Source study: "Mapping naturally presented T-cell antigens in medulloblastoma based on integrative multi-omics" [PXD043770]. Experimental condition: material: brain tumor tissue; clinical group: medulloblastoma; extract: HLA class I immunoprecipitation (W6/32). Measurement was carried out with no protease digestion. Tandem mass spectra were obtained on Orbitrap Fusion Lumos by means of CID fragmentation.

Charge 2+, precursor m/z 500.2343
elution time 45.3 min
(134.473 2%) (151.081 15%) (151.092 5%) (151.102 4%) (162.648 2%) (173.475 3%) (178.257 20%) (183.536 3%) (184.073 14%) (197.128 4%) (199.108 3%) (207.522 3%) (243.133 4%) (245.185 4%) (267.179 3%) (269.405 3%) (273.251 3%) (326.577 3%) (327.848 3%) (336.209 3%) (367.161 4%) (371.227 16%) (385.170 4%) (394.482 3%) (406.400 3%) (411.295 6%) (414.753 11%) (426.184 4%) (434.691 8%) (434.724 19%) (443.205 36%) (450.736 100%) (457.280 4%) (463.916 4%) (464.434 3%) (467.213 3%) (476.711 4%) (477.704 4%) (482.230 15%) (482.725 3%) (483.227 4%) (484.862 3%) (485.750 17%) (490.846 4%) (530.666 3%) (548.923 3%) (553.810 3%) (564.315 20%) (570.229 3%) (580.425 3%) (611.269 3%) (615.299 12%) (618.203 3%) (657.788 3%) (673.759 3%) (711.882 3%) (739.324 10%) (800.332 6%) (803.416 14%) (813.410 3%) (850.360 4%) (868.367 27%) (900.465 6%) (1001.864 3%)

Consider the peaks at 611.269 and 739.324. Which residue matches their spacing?
Here the gap is 128.055, a match for glutamine (Q) with its residue mass of 128.059.

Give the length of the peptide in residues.
Its length is 9 residues.

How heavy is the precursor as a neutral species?
Mass (neutral) 998.454 Da, computed as (m/z − 1.00728) × 2.

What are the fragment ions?
615.30 [y5], 385.17 [b4], 482.23 [b5], 611.27 [b6], 739.32 [b7], 868.37 [b8], 243.13 [y2-H2O], 367.16 [b4-H2O], 850.36 [b8-H2O], 199.11 [a2]

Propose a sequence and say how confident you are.
EPASPEQEL 0.99

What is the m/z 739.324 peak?
It is b7 at m/z 739.324: the first 7 residues (EPASPEQ), charge 1+.